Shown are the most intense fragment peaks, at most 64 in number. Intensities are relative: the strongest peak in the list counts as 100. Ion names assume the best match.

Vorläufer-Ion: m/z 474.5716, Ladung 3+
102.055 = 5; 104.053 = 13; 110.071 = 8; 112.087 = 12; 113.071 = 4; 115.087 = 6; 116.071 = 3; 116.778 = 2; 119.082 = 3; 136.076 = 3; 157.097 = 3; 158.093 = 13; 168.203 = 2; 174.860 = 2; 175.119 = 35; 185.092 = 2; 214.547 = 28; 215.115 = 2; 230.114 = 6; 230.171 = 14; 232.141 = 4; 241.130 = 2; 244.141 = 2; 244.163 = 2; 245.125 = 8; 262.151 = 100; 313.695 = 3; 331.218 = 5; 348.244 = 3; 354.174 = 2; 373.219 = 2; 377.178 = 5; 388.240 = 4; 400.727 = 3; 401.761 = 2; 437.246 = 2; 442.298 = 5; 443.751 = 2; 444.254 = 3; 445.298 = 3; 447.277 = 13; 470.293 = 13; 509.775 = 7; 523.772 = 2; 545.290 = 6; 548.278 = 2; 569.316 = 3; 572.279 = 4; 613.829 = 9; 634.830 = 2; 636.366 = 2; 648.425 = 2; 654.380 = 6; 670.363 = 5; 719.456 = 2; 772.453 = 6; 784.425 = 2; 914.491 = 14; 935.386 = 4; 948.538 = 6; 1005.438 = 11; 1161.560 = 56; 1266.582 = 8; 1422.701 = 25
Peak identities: y1 +R at 175.119, y2 +S at 262.151, y3 +D at 377.178, y8 at 935.386, b1 +(tmt)-T at 331.218, b2^2 +R at 244.163, b5^2 +PSE at 400.727, b6 +N at 914.491, y1-NH3 at 158.093, y2-H2O at 244.141, y2-NH3 at 245.125, b2-NH3 at 470.293, b4-NH3 at 654.380, internal PS-CO at 157.097, internal PS at 185.092, Imm-E at 102.055, Imm-M at 104.053, Imm-R-NH3 at 112.087, whole tag at 230.171
Match: (tmt)-TRPSENMDSR
Confidence in the match: 99%
Theoretical neutral mass: 1420.6932 Da
Precursor mass error: -0.1 ppm
Matched intensity: 48%
Backbone bonds with an ion: 7 of 9
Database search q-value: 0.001
Protein: Signal-induced proliferation-associated 1-like protein 1 (SIPA1L1, O43166)
Position in protein: 143-152
Observed mass: 1420.693 Da

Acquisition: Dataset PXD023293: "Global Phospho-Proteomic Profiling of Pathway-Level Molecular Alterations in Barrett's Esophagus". The origin of the sample is Homo sapiens. Conditions of this sample: material: esophageal biopsy; multiplexed: Barrett's esophagus, paired adjacent normal and non-Barrett's control biopsies. Proteolysis: trypsin. The spectra were recorded on Q Exactive HF-X. Fragment m/z values are singly charged equivalents where a charge could be assigned, and as recorded otherwise.